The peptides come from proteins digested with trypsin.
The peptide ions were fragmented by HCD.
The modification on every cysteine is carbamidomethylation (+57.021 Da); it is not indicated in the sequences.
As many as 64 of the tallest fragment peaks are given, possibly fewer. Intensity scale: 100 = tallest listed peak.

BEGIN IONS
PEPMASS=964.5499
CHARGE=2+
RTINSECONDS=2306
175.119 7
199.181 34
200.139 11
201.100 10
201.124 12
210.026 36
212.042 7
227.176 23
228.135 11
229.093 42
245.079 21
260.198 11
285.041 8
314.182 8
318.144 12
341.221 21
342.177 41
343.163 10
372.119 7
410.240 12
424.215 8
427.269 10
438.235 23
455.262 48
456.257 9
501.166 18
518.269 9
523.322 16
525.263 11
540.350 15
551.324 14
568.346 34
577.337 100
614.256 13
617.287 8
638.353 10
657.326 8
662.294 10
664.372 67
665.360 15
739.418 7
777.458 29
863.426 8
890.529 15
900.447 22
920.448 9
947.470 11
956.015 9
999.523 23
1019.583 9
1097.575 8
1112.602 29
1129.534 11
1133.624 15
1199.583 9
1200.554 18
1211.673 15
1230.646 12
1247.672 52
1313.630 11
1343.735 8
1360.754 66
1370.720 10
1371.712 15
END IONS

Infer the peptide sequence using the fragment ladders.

The precursor m/z of 964.5499 at charge 2+ translates to a neutral mass of 1927.085 Da.

y ladder as read from the C-terminus, with water plus a proton (19.018) as the base:
y2 260.198: +241.180 = maybe K + L/I; order not shown
y? 577.337: +317.139 = maybe M + W; order not shown
y? 664.372: +87.035 = S
y? 777.458: +113.086 = L/I
y? 890.529: +113.071 = L/I
y? 1019.583: +129.054 = E
y? 1133.624: +114.041 = N
y? 1247.672: +114.048 = N
y? 1360.754: +113.082 = L/I
Step from the final y ion to the whole peptide (MH+): 567.34 = an unresolved gap

b ions, from the N-terminus, starting at a proton (1.007):
b2 227.176: +226.169 = tentatively L/I + L/I
b3 341.221: +114.045 = N
b4 455.262: +114.041 = N
b5 568.346: +113.084 = L/I

Putting the steps together: {226.169}NNLLNNELLS{317.139}{241.180}. This is not a full sequence. L stands for leucine or isoleucine, which have the same mass.

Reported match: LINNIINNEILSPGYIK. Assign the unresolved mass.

- LI: calculated 226.168, observed 226.169
- PGY: calculated 317.138, observed 317.139
- IK: calculated 241.179, observed 241.180
Total: 1927.078 Da calculated, 1927.085 Da from the precursor.

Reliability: 99%
Annotation:
199.181: a2
200.139: IN-CO internal
201.100: NN-CO internal
201.124: LS internal
227.176: b2
228.135: IN internal
229.093: NN internal
260.198: y2
318.144: PGY internal
341.221: b3
342.177: INN internal
427.269: a4
438.235: b4-NH3
455.262: b4
540.350: a5
551.324: b5-NH3
568.346: b5
577.337: y5
664.372: y6
777.458: y7
890.529: y8
1019.583: y9
1133.624: y10
1230.646: y11-NH3
1247.672: y11
1343.735: y12-NH3
1360.754: y12